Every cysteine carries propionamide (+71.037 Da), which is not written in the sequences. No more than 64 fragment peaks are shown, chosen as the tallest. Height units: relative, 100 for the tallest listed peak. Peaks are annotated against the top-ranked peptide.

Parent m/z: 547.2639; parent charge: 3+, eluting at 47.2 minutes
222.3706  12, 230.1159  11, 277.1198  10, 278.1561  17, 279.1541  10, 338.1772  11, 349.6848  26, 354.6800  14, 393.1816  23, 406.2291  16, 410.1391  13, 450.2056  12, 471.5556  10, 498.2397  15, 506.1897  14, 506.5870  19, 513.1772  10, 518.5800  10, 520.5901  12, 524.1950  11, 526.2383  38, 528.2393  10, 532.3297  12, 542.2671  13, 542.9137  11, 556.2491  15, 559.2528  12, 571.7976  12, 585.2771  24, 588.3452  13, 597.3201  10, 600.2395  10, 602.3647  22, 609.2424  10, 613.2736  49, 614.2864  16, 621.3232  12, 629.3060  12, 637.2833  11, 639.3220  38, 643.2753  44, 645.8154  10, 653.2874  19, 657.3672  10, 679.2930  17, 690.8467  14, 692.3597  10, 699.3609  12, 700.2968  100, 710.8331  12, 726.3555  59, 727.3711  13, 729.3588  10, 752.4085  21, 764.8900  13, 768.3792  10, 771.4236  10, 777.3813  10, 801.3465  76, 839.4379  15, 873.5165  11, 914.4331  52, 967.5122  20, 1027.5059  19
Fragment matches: y2 +MK (278.16); y3 +D (393.18); y4 +Y (556.25); y5 +S (643.28); y6 +G (700.30); y7 +T (801.35); y8 +L (914.43); y9 +L (1027.51); b5 (450.21); b6 +Y (613.27); b7 +L (726.36); b8 +L (839.44); y12-H2O(2+) (690.85); b7-H2O(2+) (354.68); a6 (585.28); internal-YDM (410.14); internal-PGAHY (526.24); internal-PGAHYL (639.32)
Peptide call: SPGAHYLLTGSYDMK
Estimated probability: 0.99
PTMs: none
Calculated monoisotopic mass: 1638.7712 Da
Mass error: -0.8 ppm
Explained intensity: 51%
Bond coverage: 9 of 14
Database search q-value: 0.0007
From protein: WD repeat-containing protein 47 (WDR47, O94967)
Taxon: Homo sapiens
Residues the ladder does not order: S1-H5, M14-K15

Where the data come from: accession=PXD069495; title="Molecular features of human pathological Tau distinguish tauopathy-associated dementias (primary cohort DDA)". Organism(s): Homo sapiens. Recorded for this sample: material: cerebral cortex; clinical group: Alzheimer disease; extract: sarkosyl-insoluble fraction. Digestion enzyme: trypsin. Which instrument? timsTOF Pro.